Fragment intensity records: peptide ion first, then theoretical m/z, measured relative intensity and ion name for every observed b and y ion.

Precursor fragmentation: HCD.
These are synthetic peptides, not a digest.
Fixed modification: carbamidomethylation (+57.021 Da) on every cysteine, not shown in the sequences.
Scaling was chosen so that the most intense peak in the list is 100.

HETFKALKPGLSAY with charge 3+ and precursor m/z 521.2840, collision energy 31
(182.081 100) "y1"
(253.118 25) "y2"
(267.109 42) "b2"
(322.164 2) "b5++"
(340.150 2) "y3"
(357.682 11) "b6++"
(368.156 10) "b3"
(414.224 7) "b7++"
(478.272 8) "b8++"
(515.225 9) "b4"
(524.313 1) "y10++"
(555.309 4) "b10++"
(597.848 5) "y11++"
(607.309 13) "y6"
(611.851 13) "b11++"
(643.320 7) "b5"
(655.367 25) "b12++"
(690.885 34) "b13++"
(712.893 2) "y13++"
(714.357 4) "b6"
(735.404 6) "y7"
(827.441 7) "b7"
(848.488 5) "y8"
(919.525 6) "y9"
(955.536 3) "b8"

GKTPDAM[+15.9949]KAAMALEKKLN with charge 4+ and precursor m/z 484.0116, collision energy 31
(133.061 27) "y1"
(168.116 5) "y4+++"
(186.124 91) "b2"
(246.145 6) "y2"
(251.671 4) "y4++"
(287.171 27) "b3"
(316.192 4) "y5++"
(372.734 12) "y6++"
(374.240 14) "y3"
(406.241 3) "y11+++"
(408.253 11) "y7++"
(423.213 1) "b8++"
(455.253 5) "y12+++"
(458.731 2) "b9++"
(473.773 9) "y8++"
(478.932 24) "y13+++"
(494.250 10) "b10++"
(499.251 8) "b5"
(502.335 24) "y4"
(509.292 14) "y9++"
(517.274 8) "y14+++"
(544.810 27) "y10++"
(549.625 100) "y15+++"
(559.770 7) "b11++"
(563.301 9) "b16+++"
(570.288 5) "b6"
(583.308 72) "y16+++"
(595.289 9) "b12++"
(608.858 21) "y11++"
(631.377 28) "y5"
(682.375 3) "y12++"
(717.324 1) "b7"
(717.894 6) "y13++"
(744.461 13) "y6"
(775.407 10) "y14++"
(815.499 9) "y7"
(823.934 3) "y15++"
(946.539 3) "y8"
(1017.576 2) "y9"

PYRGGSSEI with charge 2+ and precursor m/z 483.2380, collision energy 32
(132.102 56) "y1"
(261.123 2) "b2"
(266.137 2) "b5++"
(309.653 8) "b6++"
(353.169 10) "b7++"
(417.224 8) "b3"
(417.691 22) "b8++"
(531.267 6) "b5"
(618.299 21) "b6"
(705.331 54) "b7"
(834.374 100) "b8"
(868.416 19) "y8"

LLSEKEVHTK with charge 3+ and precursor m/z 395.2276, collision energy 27
(147.113 5) "y1"
(227.175 9) "b2"
(242.648 2) "y4++"
(248.160 10) "y2"
(371.216 12) "y6++"
(385.219 6) "y3"
(435.738 5) "y7++"
(479.254 100) "y8++"
(484.288 5) "y4"
(535.796 58) "y9++"
(613.330 11) "y5"
(741.425 13) "y6"
(870.468 3) "y7"
(957.500 2) "y8"

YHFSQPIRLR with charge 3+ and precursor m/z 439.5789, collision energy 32
(175.119 6) "y1"
(288.203 2) "y2"
(301.130 24) "b2"
(327.724 5) "y5++"
(391.753 2) "y6++"
(435.269 23) "y7++"
(448.198 2) "b3"
(508.804 100) "y8++"
(577.333 9) "y9++"
(654.441 4) "y5"

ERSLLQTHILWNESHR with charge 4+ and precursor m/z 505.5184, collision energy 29
(156.593 6) "y2++"
(175.119 23) "y1"
(200.109 21) "y3++"
(264.630 4) "y4++"
(312.178 33) "y2"
(321.651 8) "y5++"
(360.205 12) "b9+++"
(397.872 4) "y9+++"
(399.210 100) "y3"
(431.555 6) "y10+++"
(471.233 8) "y7++"
(483.262 67) "b8++"
(486.267 31) "b4"
(527.775 6) "y8++"
(528.253 62) "y4"
(539.804 65) "b9++"
(596.346 92) "b10++"
(599.351 21) "b5"
(630.675 4) "y15+++"
(642.295 25) "y5"
(646.828 12) "y10++"
(689.385 33) "b11++"
(727.410 12) "b6"
(746.407 38) "b12++"
(767.400 8) "y12++"
(810.928 8) "b13++"
(828.457 10) "b7"
(941.459 8) "y7"
(965.516 6) "b8"
(1054.543 4) "y8"

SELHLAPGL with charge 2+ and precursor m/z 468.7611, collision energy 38
(132.102 46) "y1"
(189.123 9) "y2"
(217.082 13) "b2"
(286.176 60) "y3"
(304.182 14) "y6++"
(330.166 3) "b3"
(357.213 3) "y4"
(467.225 100) "b4"
(580.309 58) "b5"
(651.346 44) "b6"
(805.420 4) "b8"

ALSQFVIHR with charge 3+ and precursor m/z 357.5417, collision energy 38
(156.593 4) "y2++"
(175.119 100) "y1"
(185.128 15) "b2"
(213.135 3) "y3++"
(262.669 2) "y4++"
(312.178 60) "y2"
(425.262 84) "y3"
(524.330 62) "y4"
(671.399 94) "y5"
(799.457 4) "y6"
(886.489 5) "y7"

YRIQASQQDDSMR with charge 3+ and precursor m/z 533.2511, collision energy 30
(175.119 21) "y1"
(281.161 14) "b4++"
(306.159 8) "y2"
(316.679 15) "b5++"
(320.172 14) "b2"
(360.195 16) "b6++"
(376.156 5) "y6++"
(393.191 41) "y3"
(424.225 7) "b7++"
(433.256 11) "b3"
(440.185 1) "y7++"
(488.254 4) "b8++"
(508.218 48) "y4"
(561.314 52) "b4"
(623.245 100) "y5"
(632.352 66) "b5"
(717.841 1) "y12++"
(719.383 42) "b6"
(751.304 82) "y6"
(847.442 24) "b7"
(879.362 15) "y7"
(966.395 6) "y8"
(1037.432 2) "y9"

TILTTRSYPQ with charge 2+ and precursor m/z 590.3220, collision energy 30
(147.076 13) "y1"
(215.139 50) "b2"
(244.129 61) "y2"
(328.223 5) "b3"
(407.193 2) "y3"
(429.271 1) "b4"
(483.256 2) "y8++"
(650.326 4) "y5"
(686.420 2) "b6"
(751.373 14) "y6"
(773.452 6) "b7"
(852.421 49) "y7"
(936.515 34) "b8"
(965.505 100) "y8"

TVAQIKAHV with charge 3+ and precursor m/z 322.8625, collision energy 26
(118.086 8) "y1"
(201.123 24) "b2"
(255.145 27) "y2"
(284.184 3) "y5++"
(326.182 22) "y3"
(348.214 12) "y6++"
(383.732 100) "y7++"
(433.266 23) "y8++"
(454.277 31) "y4"
(567.361 65) "y5"
(695.420 11) "y6"
(766.457 10) "y7"

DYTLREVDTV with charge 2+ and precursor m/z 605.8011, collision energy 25
(118.086 43) "y1"
(219.134 87) "y2"
(279.098 50) "b2"
(334.161 20) "y3"
(380.145 27) "b3"
(433.229 2) "y4"
(439.224 4) "b7++"
(466.756 8) "y8++"
(496.738 13) "b8++"
(547.262 60) "b9++"
(562.272 2) "y5"
(649.330 14) "b5"
(718.373 26) "y6"
(778.373 18) "b6"
(831.457 30) "y7"
(877.441 94) "b7"
(932.505 84) "y8"
(992.468 100) "b8"
(1093.516 61) "b9"

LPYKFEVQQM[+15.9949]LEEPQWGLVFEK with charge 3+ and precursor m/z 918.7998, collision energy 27
(147.113 7) "y1"
(211.144 7) "b2"
(276.155 8) "y2"
(374.207 5) "b3"
(423.224 39) "y3"
(502.302 5) "b4"
(503.274 2) "b8++"
(503.771 2) "y8++"
(522.292 17) "y4"
(552.298 56) "y9++"
(567.303 13) "b9++"
(616.819 2) "y10++"
(635.376 5) "y5"
(640.821 33) "b10++"
(649.371 4) "b5"
(692.398 28) "y6"
(697.363 17) "b11++"
(737.882 2) "y12++"
(761.884 21) "b12++"
(778.413 11) "b6"
(811.400 3) "y13++"
(826.405 25) "b13++"
(874.932 1) "b14++"
(875.429 8) "y14++"
(877.482 20) "b7"
(878.477 32) "y7"
(938.961 2) "b15++"
(939.459 6) "y15++"
(1005.540 17) "b8"
(1006.536 15) "y8"
(1032.001 2) "b16++"
(1053.514 1) "y17++"
(1060.511 3) "b17++"
(1103.588 100) "y9"
(1117.054 3) "b18++"
(1133.599 9) "b9"
(1166.588 2) "b19++"
(1232.631 29) "y10"
(1272.628 3) "y20++"
(1280.634 7) "b10"
(1321.154 1) "y21++"
(1361.674 28) "y11"
(1393.718 3) "b11"
(1474.758 12) "y12"
(1522.761 4) "b12"
(1621.793 3) "y13"
(1651.804 9) "b13"

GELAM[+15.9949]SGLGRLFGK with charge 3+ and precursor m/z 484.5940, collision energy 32
(147.113 9) "y1"
(187.071 60) "b2"
(204.134 22) "y2"
(300.155 16) "b3"
(339.208 3) "y6++"
(351.203 12) "y3"
(371.193 2) "b4"
(395.750 4) "y7++"
(424.261 12) "y8++"
(464.287 3) "y4"
(467.777 42) "y9++"
(541.295 69) "y10++"
(576.813 100) "y11++"
(620.388 3) "y5"
(633.355 48) "y12++"
(677.409 28) "y6"
(790.493 11) "y7"
(847.515 27) "y8"
(934.547 55) "y9"
(1081.582 5) "y10"
(1152.619 2) "y11"